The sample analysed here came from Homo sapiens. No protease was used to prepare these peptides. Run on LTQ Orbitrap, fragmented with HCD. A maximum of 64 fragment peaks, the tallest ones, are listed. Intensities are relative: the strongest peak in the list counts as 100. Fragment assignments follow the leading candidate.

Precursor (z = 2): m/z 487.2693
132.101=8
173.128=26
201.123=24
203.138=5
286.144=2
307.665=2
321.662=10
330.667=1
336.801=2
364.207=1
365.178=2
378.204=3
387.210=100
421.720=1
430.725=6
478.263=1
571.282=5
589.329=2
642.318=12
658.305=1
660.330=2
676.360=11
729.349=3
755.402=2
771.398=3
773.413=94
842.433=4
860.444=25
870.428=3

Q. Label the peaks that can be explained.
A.
y1 132.10
y2 203.14
y5 589.33
y6 676.36
y7 773.41
y7++ 387.21
y8 860.44
y8++ 430.73
b2 201.12
b7 771.40
b8 842.43
b8++ 421.72
y7-H2O 755.40
y7-H2O++ 378.20
a2 173.13
parent-H2O++ 478.26
internal PSRTE 571.28
internal PSRTEA 642.32

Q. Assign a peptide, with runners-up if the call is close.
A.
#1 ISPSRTEAL | 99%

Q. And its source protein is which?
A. HLA class II histocompatibility antigen, DQ beta 1 chain (HLA-DQB1, P01920), residues 133 to 141 (other genes whose proteins hold it: 1).

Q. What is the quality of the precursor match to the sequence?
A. Taking 487.2693 as the calculated m/z, the error equals 0.0 ppm.

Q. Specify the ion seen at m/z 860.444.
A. m/z 860.444 is identified as y8, representing the last 8 residues (SPSRTEAL), charge 1+.

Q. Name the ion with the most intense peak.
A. m/z 387.210 is labelled y7++, which refers to the last 7 residues (PSRTEAL), charge 2+.